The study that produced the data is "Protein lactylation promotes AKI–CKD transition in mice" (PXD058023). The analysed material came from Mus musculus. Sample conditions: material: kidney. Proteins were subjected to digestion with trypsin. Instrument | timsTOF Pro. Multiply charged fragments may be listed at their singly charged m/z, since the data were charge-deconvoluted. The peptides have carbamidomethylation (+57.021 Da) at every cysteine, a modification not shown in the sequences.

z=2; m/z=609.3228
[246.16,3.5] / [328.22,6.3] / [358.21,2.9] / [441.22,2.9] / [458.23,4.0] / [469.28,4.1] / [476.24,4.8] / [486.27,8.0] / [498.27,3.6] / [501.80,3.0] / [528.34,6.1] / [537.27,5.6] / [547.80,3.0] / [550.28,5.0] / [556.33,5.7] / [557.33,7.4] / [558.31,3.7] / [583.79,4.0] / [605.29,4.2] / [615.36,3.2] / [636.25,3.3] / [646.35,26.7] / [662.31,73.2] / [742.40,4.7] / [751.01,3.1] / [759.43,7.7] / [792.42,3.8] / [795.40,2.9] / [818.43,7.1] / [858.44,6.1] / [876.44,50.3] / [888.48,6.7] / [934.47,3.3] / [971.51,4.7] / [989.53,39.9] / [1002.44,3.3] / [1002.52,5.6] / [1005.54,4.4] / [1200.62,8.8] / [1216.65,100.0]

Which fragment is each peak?
476.24: y4 | 605.29: y5 +E | 662.31: y6 +G | 876.44: y7 +K[hydroxyisobutyryl] | 989.53: y8 +I | 556.33: b4 | 742.40: b6 +GE | 858.44: y7-H2O | 971.51: y8-H2O | 486.27: y8-H2O²⁺ | 528.34: a4 | 328.22: internal IK[hydroxyisobutyryl]

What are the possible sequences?
DIIK[hydroxyisobutyryl]GEAETR [90%]